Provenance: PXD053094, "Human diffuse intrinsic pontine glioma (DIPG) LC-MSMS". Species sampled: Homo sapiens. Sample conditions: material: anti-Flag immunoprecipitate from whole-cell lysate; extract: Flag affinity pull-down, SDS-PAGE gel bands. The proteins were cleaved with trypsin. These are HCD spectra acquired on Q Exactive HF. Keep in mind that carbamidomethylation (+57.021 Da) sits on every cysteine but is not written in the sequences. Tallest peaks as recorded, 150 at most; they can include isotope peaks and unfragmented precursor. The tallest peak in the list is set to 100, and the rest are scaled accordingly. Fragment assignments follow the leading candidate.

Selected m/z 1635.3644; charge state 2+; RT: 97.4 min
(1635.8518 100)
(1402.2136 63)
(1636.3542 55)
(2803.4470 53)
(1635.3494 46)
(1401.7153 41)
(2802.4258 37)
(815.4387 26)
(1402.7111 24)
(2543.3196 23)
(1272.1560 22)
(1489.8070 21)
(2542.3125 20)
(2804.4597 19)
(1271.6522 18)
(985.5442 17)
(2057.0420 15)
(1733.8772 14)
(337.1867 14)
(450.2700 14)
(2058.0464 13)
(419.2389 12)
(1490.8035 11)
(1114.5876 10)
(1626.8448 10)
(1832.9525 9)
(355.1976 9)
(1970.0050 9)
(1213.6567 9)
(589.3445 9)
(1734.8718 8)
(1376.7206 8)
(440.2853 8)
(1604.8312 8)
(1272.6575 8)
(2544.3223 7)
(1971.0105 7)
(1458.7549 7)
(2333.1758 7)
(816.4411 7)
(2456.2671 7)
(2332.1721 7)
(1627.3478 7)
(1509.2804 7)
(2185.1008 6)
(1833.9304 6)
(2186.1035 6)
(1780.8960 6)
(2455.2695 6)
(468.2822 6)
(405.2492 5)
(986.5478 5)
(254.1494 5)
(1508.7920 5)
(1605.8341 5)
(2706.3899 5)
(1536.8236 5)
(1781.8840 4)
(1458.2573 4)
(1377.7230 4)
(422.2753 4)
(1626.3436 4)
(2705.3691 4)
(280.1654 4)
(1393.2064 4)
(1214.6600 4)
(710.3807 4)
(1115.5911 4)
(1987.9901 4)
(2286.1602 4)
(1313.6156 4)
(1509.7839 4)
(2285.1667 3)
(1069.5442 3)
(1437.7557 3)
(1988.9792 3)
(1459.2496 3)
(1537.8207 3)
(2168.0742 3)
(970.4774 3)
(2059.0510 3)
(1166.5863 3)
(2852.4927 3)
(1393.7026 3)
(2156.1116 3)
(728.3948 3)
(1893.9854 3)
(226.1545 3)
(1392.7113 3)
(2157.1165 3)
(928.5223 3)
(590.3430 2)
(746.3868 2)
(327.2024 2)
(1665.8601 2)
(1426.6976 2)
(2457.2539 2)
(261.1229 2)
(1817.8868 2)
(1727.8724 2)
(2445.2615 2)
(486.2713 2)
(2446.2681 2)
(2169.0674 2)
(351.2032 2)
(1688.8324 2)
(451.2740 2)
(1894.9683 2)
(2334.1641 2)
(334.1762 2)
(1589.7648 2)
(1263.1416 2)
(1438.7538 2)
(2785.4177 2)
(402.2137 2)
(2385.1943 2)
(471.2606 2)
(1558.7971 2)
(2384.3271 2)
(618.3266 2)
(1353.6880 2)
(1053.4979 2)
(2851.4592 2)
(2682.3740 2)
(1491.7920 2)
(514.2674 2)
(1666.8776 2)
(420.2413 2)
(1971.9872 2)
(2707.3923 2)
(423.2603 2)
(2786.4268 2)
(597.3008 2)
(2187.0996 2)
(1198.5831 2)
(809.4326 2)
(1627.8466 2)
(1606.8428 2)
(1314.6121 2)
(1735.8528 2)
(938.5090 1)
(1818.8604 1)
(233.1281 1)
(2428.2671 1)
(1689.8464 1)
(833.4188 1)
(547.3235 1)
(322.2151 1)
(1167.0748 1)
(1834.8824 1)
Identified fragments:
* 419.2389 = y3 +PFR
* 589.3445 = y5 +GI
* 815.4387 = y7 +PE
* 928.5223 = y8 +L
* 985.5442 = y9 +G
* 1114.5876 = y10 +E
* 1376.7206 = y12 +YV
* 1489.8070 = y13 +L
* 1604.8312 = y14 +D
* 1733.8772 = y15 +E
* 1832.9525 = y16 +V
* 1970.0050 = y17 +H
* 2185.1008 = y19 +QS
* 2332.1721 = y20 +F
* 1166.5863 = y20^2
* 2445.2615 = y21 +L
* 2542.3125 = y22 +P
* 1271.6522 = y22^2
* 2705.3691 = y23 +Y
* 2802.4258 = y24 +P
* 1401.7153 = y24^2
* 1458.2573 = y25^2 +I
* 1508.7920 = y26^2 +T
* 254.1494 = b3 +GPV
* 355.1976 = b4 +T
* 468.2822 = b5 +I
* 728.3948 = b7 +PY
* 1213.6567 = b11
* 1437.7557 = b13 +SH
* 1536.8236 = b14 +V
* 1665.8601 = b15 +E
* 1780.8960 = b16 +D
* 1893.9854 = b17 +L
* 2057.0420 = b18 +Y
* 2156.1116 = b19 +V
* 2285.1667 = b20 +E
* 2455.2695 = b22 +GL
* 2851.4592 = b26
* 402.2137 = y3-NH3
* 2168.0742 = y19-NH3
* 1263.1416 = y22-NH3^2
* 2785.4177 = y24-NH3
* 1392.7113 = y24-H2O^2
* 337.1867 = b4-H2O
* 450.2700 = b5-H2O
* 547.3235 = b6-H2O
* 710.3807 = b7-H2O
* 1069.5442 = b19-H2O^2
* 226.1545 = a3
* 327.2024 = a4
* 440.2853 = a5
* 1626.3436 = precursor-H2O^2
* 1626.8448 = precursor-NH3^2
* 1635.3494 = precursor^2
* 233.1281 = internal PY-CO
* 261.1229 = internal PY
* 471.2606 = internal IPYP
* 486.2713 = internal PLFQ
* 618.3266 = internal PYPLF
* 746.3868 = internal PYPLFQ
* 420.2413 = y3 isotope
* 451.2740 = b5-H2O isotope
* 590.3430 = y5 isotope
* 816.4411 = y7 isotope
* 986.5478 = y9 isotope
* 1115.5911 = y10 isotope
* 1214.6600 = b11 isotope
* 1272.1560 = y22^2 isotope
* 1272.6575 = y22^2 2nd isotope
* 1377.7230 = y12 isotope
* 1393.2064 = y24-H2O^2 isotope
* 1393.7026 = y24-H2O^2 2nd isotope
* 1402.2136 = y24^2 isotope
* 1402.7111 = y24^2 2nd isotope
* 1438.7538 = b13 isotope
* 1458.7549 = y25^2 isotope
* 1459.2496 = y25^2 2nd isotope
* 1490.8035 = y13 isotope
* 1537.8207 = b14 isotope
* 1605.8341 = y14 isotope
* 1606.8428 = y14 2nd isotope
* 1627.3478 = precursor-NH3^2 isotope
* 1627.8466 = precursor-NH3^2 2nd isotope
* 1635.8518 = precursor^2 isotope
* 1636.3542 = precursor^2 2nd isotope
* 1666.8776 = b15 isotope
* 1734.8718 = y15 isotope
* 1971.0105 = y17 isotope
* 2058.0464 = b18 isotope
* 2059.0510 = b18 2nd isotope
* 2157.1165 = b19 isotope
* 2169.0674 = y19-NH3 isotope
* 2186.1035 = y19 isotope
* 2187.0996 = y19 2nd isotope
* 2286.1602 = b20 isotope
* 2333.1758 = y20 isotope
* 2334.1641 = y20 2nd isotope
* 2446.2681 = y21 isotope
* 2456.2671 = b22 isotope
* 2457.2539 = b22 2nd isotope
* 2543.3196 = y22 isotope
* 2544.3223 = y22 2nd isotope
* 2706.3899 = y23 isotope
* 2707.3923 = y23 2nd isotope
* 2786.4268 = y24-NH3 isotope
* 2803.4470 = y24 isotope
* 2804.4597 = y24 2nd isotope
Peptide call: GPVTIPYPLFQSHVEDLYVEGLPEGIPFR
Confidence: high, 99%
Molecular formula: C155H229N35O43
Calculated mass: 3268.6809 Da
Error: +10.2 ppm
Matched intensity: 91%
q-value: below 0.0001
Source protein: General transcription factor II-I (GTF2I, P78347)
Protein positions: 381-409
Stretches of unproven order: G1-V3, P23-E24, G25-I26, P27-R29